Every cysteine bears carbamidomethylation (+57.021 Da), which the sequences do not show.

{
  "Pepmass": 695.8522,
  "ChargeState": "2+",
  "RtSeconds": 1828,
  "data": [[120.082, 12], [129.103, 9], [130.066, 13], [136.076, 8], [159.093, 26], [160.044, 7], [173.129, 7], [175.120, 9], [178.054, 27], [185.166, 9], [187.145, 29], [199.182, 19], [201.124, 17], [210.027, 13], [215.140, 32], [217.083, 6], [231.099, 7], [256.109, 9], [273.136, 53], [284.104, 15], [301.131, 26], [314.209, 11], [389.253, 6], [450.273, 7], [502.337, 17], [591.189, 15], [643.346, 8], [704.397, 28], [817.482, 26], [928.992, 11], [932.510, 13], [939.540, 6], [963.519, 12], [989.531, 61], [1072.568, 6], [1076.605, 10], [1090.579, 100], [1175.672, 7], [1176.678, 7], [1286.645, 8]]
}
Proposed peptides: {"NWTGDISDILTR": "firm, 99%"}
Mods: none | Share of listed intensity explained: 66% | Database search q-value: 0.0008 | Neutral mass: 1389.690 Da
Peaks accounted for: y1 +R (175.120); y3 +LT (389.253); y4 +I (502.337); y6 +SD (704.397); y7 +I (817.482); y8 +D (932.510); y9 +G (989.531); y10 +T (1090.579); b2 +NW (301.131); y10-H2O (1072.568); b2-NH3 (284.104); a2 (273.136); internal-IS-CO (173.129); internal-LT-CO (187.145); internal-IS (201.124); internal-LT (215.140); immonium W (159.093)

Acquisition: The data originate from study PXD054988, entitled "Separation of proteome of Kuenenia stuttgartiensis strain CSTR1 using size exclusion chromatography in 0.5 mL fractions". The material is from Candidatus Kuenenia stuttgartensis. Conditions of this sample: run type: fraction series; strain: CSTR1; material: cell extract; extract: size exclusion fraction F3 (0.5 mL); fraction: F3. Digest: trypsin. Instrument: Orbitrap Fusion (fragmentation by HCD).